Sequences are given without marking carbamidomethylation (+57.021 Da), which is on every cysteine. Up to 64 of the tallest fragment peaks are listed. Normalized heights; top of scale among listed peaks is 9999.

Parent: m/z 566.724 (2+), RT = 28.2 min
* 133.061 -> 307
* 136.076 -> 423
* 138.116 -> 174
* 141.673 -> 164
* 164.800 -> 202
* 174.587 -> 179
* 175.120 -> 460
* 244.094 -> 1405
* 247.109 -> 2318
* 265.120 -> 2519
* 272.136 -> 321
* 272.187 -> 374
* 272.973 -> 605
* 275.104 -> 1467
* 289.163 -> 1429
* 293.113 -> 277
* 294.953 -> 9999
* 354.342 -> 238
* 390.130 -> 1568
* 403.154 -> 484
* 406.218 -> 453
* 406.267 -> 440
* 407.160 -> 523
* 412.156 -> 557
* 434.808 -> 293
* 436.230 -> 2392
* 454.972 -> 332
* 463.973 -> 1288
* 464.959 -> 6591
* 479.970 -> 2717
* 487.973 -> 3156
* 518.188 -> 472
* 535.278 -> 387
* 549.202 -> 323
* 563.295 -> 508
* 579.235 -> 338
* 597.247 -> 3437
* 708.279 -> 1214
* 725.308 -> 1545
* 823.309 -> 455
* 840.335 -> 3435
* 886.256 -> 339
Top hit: EYDQCFN[+0.9840]R (confidence 60%); EYDQ[+0.9840]CFNR (confidence 35%)
Localization is not certain.
From protein: TP53-regulated inhibitor of apoptosis 1 (TRIAP1, O43715) | Protein positions: 14-21 | Taxon: Homo sapiens | Measured neutral mass: 1131.433 Da
Assignments for the first candidate: 136.08: Y immonium, 175.12: y1, 265.12: a2, 272.14: y2-H2O, 275.10: b2-H2O, 293.11: b2, 390.13: b3-H2O, 407.16: int(YDQ), 412.16: y6-NH3++, 518.19: b4-H2O, 579.24: y4-H2O, 597.25: y4, 708.28: y5-NH3, 725.31: y5, 823.31: y6-NH3, 840.34: y6

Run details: Sample species: Homo sapiens. Proteins were digested with trypsin. Dissociation method: HCD.